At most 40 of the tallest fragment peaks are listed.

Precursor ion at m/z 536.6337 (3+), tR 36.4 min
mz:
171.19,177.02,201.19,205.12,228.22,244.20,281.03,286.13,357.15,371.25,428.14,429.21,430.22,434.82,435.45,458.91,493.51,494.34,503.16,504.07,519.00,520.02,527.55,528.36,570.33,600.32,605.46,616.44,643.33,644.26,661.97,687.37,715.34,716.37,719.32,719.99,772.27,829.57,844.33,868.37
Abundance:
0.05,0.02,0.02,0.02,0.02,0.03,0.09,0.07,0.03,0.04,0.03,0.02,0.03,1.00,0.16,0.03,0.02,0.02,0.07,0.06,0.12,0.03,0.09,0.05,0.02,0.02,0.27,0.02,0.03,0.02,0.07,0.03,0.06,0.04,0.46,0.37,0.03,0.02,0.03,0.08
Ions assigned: 600.32 = y5 | 719.32 = y12++ | 171.19 = b2 | 286.13 = b3
Possible identities:
1) AVDIPHM[+15.9949]DIEALK[+6.0201]K[+6.0201]	60%
2) AVDIP[+15.9949]HMDIEALK[+6.0201]K[+6.0201]	20%

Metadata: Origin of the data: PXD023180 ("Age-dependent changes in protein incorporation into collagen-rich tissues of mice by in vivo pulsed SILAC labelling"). Sample from Mus musculus. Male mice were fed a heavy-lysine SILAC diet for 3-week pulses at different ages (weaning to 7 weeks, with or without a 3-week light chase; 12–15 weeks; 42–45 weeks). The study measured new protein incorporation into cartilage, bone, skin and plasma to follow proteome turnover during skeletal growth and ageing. Recorded for this sample: treatment: pulsed SILAC heavy lysine diet. The enzyme used for digestion was trypsin. Precursor fragmentation: CID. The fragment scans are low resolution (about ±0.5 m/z).